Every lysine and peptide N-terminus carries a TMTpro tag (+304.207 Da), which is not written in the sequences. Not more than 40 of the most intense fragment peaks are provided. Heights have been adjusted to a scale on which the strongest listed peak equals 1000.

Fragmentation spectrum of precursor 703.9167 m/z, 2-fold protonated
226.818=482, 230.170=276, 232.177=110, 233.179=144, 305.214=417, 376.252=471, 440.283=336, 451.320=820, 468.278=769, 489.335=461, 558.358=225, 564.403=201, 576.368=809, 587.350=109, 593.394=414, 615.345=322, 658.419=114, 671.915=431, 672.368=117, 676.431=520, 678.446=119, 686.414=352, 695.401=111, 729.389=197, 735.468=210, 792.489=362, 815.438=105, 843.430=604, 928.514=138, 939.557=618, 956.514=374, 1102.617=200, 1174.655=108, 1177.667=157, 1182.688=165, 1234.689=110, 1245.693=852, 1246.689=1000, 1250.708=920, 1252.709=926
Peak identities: 305.21 [tag ion], 440.28 [a1], 451.32 [y1], 468.28 [b1], 564.40 [y2], 587.35 [a2], 615.35 [b2], 672.37 [b3], 678.45 [y3], 695.40 [p-NH3²⁺], 729.39 [b4], 735.47 [y4], 792.49 [y5], 815.44 [a5], 843.43 [b5], 928.51 [a6], 939.56 [y6], 956.51 [b6]
Call: YFGGNIK, probability 99%
Elemental formula: C54[13C]14H105N11[15N]4O16; Theoretical neutral mass: 1405.8215 Da; Error: -1.9 ppm; Bond coverage: 6 of 6; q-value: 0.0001; Organism: Bdellovibrio bacteriovorus; Neutral mass: 1405.819 Da; Order not shown by the fragments: none

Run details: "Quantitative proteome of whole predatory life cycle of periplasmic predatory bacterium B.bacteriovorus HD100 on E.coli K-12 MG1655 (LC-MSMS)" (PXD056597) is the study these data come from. The material is from Bdellovibrio bacteriovorus HD100. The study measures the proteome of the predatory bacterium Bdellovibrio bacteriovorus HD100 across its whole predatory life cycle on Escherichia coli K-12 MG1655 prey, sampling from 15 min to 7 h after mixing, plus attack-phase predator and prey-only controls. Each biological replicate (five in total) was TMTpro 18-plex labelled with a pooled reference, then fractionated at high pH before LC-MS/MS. Sample details: strain: HD100 and K-12 MG1655; material: cell pellet; genotype: wild type; medium: Ca/HEPES buffer. The proteins had been digested by trypsin. Acquisition instrument: Orbitrap Fusion Lumos.